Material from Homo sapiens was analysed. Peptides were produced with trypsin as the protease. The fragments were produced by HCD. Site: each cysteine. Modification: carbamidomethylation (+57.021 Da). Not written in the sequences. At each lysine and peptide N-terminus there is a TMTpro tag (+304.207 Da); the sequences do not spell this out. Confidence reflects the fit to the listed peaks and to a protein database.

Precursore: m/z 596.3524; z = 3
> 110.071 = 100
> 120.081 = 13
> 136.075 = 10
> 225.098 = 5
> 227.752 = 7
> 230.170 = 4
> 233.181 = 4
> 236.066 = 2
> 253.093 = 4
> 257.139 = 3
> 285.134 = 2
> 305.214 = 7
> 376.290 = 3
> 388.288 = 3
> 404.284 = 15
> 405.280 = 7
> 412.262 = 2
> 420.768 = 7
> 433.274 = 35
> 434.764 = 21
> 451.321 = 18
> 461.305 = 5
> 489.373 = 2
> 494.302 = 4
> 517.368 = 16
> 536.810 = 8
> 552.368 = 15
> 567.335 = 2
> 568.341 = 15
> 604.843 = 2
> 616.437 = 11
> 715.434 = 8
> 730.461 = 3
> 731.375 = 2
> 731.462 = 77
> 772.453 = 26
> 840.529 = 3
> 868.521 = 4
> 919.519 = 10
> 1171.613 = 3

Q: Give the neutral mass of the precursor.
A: With 1.00728 as the proton mass, (m/z − 1.00728) × 3 = 1786.035 Da.

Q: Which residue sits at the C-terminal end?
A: Lysine [K].

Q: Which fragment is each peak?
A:
| m/z | ion |
|---|---|
| 451.321 | y1 +K |
| 552.368 | y2 +T |
| 715.434 | y3 +Y |
| 772.453 | y4 +G |
| 919.519 | y5 +F |
| 1171.613 | y7 +DH |
| 404.284 | b1 +V |
| 517.368 | b2 +L |
| 616.437 | b3 +V |
| 731.462 | b4 +D |
| 868.521 | b5 +H |
| 434.764 | b5++ |
| 536.810 | b7++ +FG |
| 376.290 | a1 |
| 489.373 | a2 |
| 840.529 | a5 |
| 225.098 | internal DH-CO |
| 253.093 | internal DH |
| 257.139 | internal HF-CO |
| 285.134 | internal HF |
| 110.071 | H immonium |
| 120.081 | F immonium |
| 136.075 | Y immonium |
| 305.214 | intact tag |

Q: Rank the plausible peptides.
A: {"VLVDHFGYTK": "99%"}

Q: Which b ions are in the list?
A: b1, b2, b3, b4, b5 and b7.

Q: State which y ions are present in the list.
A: y1, y2, y3, y4, y5 and y7.

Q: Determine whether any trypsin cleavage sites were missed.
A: There are none.

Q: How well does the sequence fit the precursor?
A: The calculated m/z equals 596.3498; accordingly, the error equals +4.4 ppm.